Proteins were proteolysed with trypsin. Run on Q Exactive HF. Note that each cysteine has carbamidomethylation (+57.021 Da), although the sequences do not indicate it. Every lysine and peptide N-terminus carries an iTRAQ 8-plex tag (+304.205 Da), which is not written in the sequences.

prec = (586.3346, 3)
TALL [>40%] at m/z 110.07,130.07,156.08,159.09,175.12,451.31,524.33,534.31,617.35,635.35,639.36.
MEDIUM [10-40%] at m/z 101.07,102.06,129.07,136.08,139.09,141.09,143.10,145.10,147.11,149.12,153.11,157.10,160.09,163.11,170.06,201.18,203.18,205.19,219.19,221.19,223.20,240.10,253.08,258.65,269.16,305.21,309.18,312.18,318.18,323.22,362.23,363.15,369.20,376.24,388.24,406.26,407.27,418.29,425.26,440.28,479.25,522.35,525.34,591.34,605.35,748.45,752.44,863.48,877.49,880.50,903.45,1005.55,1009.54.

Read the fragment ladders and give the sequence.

The precursor is at m/z 586.3346, its charge is 3+, and its neutral mass is 1755.982 Da.

y ladder as read from the C-terminus, with water plus a proton (19.018) as the base:
y1 175.12: +156.10 = R
y2 312.18: +137.06 = H
y3 425.26: +113.08 = L/I
y4 524.33: +99.07 = V
y5 639.36: +115.03 = D
y6 752.44: +113.08 = L/I
y7 880.50: +128.06 = Q
y8 1009.54: +129.04 = E
Final y -> MH+: 747.45 = an open gap

Here is the b series, read from the N-terminus and starting from a proton (1.007):
b1 406.26: +405.25 = T with the terminal +304.21
b2 534.31: +128.05 = Q
b3 635.35: +101.04 = T
b4 748.45: +113.10 = L/I
b5 877.49: +129.04 = E
b6 1005.55: +128.06 = Q

The spectrum is assigned to TQTLEQIDVIHR, calculated mass 1755.979 Da. The steps do not tell L from I, so the letters chosen there are not shown by the ladders.

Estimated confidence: 0.99
Peak annotations: 110.07: imm. H, 639.36: y5, 175.12: y1, 635.35: b3, 524.33: y4, 534.31: b2, 617.35: b3-H2O, 880.50: y7, 752.44: y6, 101.07: imm. Q, 425.26: y3, 1009.54: y8, 312.18: y2, 102.06: imm. E, 748.45: b4, 877.49: b5, 406.26: b1, 1005.55: b6, 863.48: y7-NH3